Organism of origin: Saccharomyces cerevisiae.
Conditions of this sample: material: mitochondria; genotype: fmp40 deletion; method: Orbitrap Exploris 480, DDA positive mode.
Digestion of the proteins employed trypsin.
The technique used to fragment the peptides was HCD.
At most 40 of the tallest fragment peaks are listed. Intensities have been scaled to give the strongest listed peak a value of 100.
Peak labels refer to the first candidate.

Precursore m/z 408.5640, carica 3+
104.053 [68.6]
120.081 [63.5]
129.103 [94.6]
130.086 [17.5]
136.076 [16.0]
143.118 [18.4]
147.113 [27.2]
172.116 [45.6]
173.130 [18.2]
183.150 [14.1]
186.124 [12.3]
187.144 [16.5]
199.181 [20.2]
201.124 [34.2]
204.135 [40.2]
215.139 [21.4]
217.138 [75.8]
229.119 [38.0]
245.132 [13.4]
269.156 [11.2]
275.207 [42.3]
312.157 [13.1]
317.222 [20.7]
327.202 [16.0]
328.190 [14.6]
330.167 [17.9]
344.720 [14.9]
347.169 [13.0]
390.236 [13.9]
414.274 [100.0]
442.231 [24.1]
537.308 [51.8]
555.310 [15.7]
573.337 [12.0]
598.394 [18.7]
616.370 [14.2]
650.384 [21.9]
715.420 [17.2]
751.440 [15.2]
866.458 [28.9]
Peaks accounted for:
104.053	Imm-M
120.081	Imm-F
129.103	y1-H2O
130.086	y1-NH3
147.113	y1
217.138	a2
245.132	b2
269.156	y4++
275.207	y2
312.157	internal LDT-H2O
330.167	internal LDT
390.236	y3
537.308	y4
650.384	y5
751.440	y6
866.458	y7
Putative peptide: MILDTIFDKK 0.99
Formula: C56H94N12O16S | Monoisotopic mass: 1222.6631 Da | Explained intensity: 50% | From protein: Putative COX1/OXI3 intron 1 protein (AI1, P03875) | Position in protein: 341-350 | Taxon: Saccharomyces cerevisiae | Measured neutral mass: 1222.670 Da | Residues the ladder does not order: M1-I2